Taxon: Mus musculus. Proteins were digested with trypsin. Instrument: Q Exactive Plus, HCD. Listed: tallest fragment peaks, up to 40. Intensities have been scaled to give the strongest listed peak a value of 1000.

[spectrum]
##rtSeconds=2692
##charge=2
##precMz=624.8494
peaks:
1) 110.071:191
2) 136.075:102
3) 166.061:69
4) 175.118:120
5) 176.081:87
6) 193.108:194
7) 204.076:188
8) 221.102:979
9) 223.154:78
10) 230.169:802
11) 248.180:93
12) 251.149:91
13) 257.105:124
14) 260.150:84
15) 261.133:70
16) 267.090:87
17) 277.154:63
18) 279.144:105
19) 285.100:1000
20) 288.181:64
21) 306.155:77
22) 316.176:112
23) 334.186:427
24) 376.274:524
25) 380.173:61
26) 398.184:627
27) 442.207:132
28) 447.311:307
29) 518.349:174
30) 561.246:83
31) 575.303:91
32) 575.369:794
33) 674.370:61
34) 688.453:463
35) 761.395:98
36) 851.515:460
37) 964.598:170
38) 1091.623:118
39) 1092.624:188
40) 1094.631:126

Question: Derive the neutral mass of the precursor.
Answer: Applying (m/z − 1.00728) × 2 yields 1247.684 Da.

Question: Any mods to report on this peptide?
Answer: Affirmative: oxidation on M1 and a TMT 6/10/11-plex tag on K9.

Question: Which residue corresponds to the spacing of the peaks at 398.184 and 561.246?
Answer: Between the peaks lies a gap of 163.062, matching tyrosine (Y), for which the residue mass is 163.063.

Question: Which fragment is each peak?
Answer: y1+ +K(tmt) at 376.274 | y2+ +A at 447.311 | y3+ +A at 518.349 | y4+ +G at 575.369 | y5+ +L at 688.453 | y6+ +Y at 851.515 | y7+ +L at 964.598 | b2+ +M(ox)H at 285.100 | b3+ +L at 398.184 | b4+ +Y at 561.246 | b2-CH4SO+ at 221.102 | b2-H2O+ at 267.090 | b3-CH4SO+ at 334.186 | b3-H2O+ at 380.173 | a2+ at 257.105 | int HL-CO at 223.154 | int HL at 251.149 | int LY at 277.154 | immonium H at 110.071 | immonium Y at 136.075 | intact tag at 230.169

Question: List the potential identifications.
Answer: M(ox)HLYLGAAK(tmt), probability 95%

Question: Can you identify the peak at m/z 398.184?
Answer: Assignment for m/z 398.184: b3+, i.e. the first 3 residues (MHL), charge 1+.